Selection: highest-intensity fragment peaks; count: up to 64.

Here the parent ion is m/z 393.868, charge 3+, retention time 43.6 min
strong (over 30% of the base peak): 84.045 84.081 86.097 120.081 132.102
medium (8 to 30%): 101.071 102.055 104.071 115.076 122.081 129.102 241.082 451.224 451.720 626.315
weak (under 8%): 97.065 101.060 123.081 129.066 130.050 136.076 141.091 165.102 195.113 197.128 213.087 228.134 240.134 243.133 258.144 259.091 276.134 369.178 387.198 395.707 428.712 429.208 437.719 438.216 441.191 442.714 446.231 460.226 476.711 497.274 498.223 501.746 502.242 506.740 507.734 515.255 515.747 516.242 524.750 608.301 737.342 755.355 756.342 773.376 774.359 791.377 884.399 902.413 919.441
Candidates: {"KEKEFQEEL": "99%"}
Modified residues: none
Elemental formula: C52H82N12O19
Matched intensity: 67%
Backbone bonds with an ion: 4 of 8
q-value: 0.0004
Stretches of unproven order: K1-E2, K3-Q6
Fragment annotation:
86.097 → immonium L/I
120.081 → immonium F
132.102 → y1
84.045 → immonium E-H2O
84.081 → immonium K-NH3
102.055 → immonium E
451.720 → b7-NH3++
241.082 → int. EE-H2O
101.071 → immonium Q
451.224 → b7-H2O++
516.242 → b8-NH3++
240.134 → b2-H2O
460.226 → b7++
243.133 → y2-H2O
387.198 → b6-NH3++
773.376 → b6-NH3
515.747 → b8-H2O++
276.134 → int. FQ
524.750 → b8++
497.274 → b4-H2O
395.707 → b6++
258.144 → b2
902.413 → b7-NH3
259.091 → int. EE
919.441 → b7

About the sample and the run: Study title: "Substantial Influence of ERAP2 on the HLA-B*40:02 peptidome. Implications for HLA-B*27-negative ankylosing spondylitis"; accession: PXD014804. The analysed material came from Homo sapiens. The sample: strain: HMy2.C1R transfected with HLA-B*40:02; material: B lymphoblastoid cells; extract: HLA class I-bound peptides (W6/32 immunoaffinity, acid elution). Enzyme: none (no digestion step). Tandem mass spectra were obtained on Q Exactive by means of HCD fragmentation.